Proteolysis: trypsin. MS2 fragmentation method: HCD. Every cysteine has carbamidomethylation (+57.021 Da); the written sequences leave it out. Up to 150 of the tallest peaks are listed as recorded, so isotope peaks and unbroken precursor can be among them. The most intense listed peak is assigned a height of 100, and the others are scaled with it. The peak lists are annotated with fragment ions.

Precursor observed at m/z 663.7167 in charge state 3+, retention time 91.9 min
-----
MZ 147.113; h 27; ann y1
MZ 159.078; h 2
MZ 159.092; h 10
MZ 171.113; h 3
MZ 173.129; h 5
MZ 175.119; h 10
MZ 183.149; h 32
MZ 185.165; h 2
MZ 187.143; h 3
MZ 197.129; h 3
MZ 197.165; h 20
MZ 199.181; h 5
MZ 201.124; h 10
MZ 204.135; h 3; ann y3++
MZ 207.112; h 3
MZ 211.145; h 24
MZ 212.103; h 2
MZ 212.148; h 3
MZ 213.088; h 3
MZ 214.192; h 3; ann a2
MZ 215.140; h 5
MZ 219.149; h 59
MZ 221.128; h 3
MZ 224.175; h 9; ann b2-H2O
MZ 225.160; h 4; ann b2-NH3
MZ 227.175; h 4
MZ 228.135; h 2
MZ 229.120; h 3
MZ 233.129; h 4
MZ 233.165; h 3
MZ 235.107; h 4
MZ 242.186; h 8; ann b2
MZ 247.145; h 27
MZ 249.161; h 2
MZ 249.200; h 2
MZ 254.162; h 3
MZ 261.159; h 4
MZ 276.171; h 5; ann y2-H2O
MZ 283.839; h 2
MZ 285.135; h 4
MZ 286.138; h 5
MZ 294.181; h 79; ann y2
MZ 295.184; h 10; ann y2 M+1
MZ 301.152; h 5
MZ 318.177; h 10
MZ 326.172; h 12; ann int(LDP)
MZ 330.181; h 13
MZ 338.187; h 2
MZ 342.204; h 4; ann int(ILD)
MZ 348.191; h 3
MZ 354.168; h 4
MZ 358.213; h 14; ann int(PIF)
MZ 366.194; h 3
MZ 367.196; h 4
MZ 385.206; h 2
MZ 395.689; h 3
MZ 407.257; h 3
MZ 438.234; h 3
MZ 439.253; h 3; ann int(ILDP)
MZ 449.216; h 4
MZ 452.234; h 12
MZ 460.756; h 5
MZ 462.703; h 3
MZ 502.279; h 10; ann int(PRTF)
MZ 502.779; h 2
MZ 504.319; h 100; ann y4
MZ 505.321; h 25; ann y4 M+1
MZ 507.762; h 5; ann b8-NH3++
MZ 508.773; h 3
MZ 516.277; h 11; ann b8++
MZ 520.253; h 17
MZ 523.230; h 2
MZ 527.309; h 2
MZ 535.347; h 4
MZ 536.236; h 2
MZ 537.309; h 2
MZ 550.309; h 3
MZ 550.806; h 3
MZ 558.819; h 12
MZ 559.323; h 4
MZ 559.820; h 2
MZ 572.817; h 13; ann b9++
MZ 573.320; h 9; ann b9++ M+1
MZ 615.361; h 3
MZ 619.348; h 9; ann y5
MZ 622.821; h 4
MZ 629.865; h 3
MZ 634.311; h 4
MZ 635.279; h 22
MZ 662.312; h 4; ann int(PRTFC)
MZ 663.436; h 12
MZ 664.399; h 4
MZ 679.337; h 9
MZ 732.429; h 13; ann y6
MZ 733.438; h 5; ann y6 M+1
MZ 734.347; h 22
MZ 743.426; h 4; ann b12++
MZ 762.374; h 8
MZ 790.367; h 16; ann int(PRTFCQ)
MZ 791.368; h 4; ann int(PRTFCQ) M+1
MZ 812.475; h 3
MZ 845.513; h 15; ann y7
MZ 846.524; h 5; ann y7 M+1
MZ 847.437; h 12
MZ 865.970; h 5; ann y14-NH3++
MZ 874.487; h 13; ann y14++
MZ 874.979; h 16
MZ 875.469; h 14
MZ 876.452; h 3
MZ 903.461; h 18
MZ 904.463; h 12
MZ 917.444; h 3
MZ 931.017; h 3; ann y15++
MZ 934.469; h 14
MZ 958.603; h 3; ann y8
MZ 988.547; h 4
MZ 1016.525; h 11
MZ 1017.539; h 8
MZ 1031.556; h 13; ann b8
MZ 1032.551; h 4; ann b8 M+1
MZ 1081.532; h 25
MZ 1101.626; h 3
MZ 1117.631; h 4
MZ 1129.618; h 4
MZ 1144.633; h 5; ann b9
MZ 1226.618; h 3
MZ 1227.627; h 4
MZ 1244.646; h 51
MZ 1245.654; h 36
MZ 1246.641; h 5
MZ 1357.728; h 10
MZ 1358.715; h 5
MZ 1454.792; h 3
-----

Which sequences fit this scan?
- KLPRTFCQLILDPIFK (prob. 99%)

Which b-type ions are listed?
b2, b8, b9 and b12.

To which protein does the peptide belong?
Elongation factor 2 (EEF2, A0A3Q2IB08), residues 284 to 299.